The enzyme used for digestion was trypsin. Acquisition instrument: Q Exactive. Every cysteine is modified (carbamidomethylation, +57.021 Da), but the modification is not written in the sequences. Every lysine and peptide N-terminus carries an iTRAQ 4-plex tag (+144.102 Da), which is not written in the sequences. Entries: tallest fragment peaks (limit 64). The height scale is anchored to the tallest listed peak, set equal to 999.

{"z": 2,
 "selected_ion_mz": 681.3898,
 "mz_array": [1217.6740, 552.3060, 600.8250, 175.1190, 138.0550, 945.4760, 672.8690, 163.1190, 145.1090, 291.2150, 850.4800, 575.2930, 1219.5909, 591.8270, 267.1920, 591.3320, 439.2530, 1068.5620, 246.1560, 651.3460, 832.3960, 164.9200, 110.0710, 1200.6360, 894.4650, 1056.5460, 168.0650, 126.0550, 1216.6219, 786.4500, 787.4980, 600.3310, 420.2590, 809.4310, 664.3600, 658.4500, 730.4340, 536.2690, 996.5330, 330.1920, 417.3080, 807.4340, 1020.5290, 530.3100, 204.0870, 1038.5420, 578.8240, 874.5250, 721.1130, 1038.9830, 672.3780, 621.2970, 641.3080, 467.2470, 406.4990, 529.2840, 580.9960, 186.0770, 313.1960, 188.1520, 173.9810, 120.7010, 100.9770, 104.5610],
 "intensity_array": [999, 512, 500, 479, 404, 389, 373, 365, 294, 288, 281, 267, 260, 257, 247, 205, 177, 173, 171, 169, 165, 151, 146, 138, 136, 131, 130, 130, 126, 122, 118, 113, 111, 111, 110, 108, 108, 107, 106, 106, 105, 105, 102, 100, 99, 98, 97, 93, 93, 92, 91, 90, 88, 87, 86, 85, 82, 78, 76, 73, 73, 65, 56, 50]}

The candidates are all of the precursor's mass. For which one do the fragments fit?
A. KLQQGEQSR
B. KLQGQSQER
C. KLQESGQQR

C (KLQESGQQR).

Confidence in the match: very strong, 99%
What each peak is:
  175.1190 y1
  575.2930 y5
  832.3960 y7
  945.4760 y8
  417.3080 b1
  658.4500 b3
  787.4980 b4
  874.5250 b5
  530.3100 b7^2
  672.3780 parent-H2O^2
  672.8690 parent-NH3^2
  145.1090 tag ion